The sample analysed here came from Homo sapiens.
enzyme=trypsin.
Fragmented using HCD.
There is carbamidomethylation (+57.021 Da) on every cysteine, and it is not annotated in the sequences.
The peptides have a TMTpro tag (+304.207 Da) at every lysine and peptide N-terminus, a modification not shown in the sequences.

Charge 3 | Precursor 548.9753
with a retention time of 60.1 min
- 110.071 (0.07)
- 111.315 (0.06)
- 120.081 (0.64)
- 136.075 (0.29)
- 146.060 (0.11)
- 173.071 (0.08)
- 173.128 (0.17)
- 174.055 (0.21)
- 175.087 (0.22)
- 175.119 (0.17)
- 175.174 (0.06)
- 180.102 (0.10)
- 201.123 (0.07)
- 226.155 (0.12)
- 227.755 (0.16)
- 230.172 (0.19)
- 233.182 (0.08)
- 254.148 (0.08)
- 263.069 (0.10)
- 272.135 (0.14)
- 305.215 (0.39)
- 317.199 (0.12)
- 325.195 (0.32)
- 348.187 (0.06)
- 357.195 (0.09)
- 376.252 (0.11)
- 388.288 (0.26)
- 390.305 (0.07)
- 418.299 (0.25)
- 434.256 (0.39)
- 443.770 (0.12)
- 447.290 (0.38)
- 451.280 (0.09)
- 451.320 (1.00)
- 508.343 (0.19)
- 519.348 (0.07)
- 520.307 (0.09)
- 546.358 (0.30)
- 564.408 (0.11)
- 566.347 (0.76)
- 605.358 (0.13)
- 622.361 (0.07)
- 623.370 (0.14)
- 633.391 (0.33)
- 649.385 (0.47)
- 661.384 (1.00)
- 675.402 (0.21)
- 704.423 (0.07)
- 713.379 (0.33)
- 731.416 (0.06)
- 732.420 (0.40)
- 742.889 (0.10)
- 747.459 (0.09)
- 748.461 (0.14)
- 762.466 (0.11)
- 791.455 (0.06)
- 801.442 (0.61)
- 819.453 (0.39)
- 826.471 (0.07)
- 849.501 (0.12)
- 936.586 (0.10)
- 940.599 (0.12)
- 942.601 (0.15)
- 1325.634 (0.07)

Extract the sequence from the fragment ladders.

The neutral mass is 1643.904 Da for the 3+ precursor at m/z 548.9753.

Series: y; read from: C-terminus; start: water plus a proton (19.018):
y1 451.320: +432.302 = K(+304.21)
y2 566.347: +115.027 = D
y3 713.379: +147.032 = M(+15.99)
y4 826.471: +113.092 = L/I
Step from the final y ion to the whole peptide (MH+): 818.44 = a gap that this step does not resolve

The b-ion series, read from the N-terminus, with a start of 1.007 (one proton):
b1 434.256: +433.249 = E with the terminal +304.21
b3 661.384: +227.128 = tentatively A + R, or L/I + N, or Q + V, order unknown
b4 732.420: +71.036 = A
b5 819.453: +87.033 = S

Putting the steps together: E{227.128}ASLM[Oxidation]DK. This is not a full sequence. L is written for L/I.

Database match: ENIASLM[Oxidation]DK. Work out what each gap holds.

Gap 227.128 -> NI (227.127)
Its calculated mass is 1643.905 Da, and the precursor gives 1643.904.

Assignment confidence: confident
What each peak is: 173.128 (SL-28 internal); 201.123 (SL internal); 263.069 (M[Oxidation]D internal); 305.215 (intact tag); 325.195 (y3-64(2+)); 348.187 (y3-18(2+)); 357.195 (y3(2+)); 434.256 (b1); 451.320 (y1); 520.307 (a2); 566.347 (y2); 633.391 (a3); 649.385 (y3-64); 661.384 (b3); 704.423 (a4); 713.379 (y3); 732.420 (b4); 762.466 (y4-64); 791.455 (a5); 801.442 (b5-18); 819.453 (b5); 826.471 (y4); 849.501 (y5-64)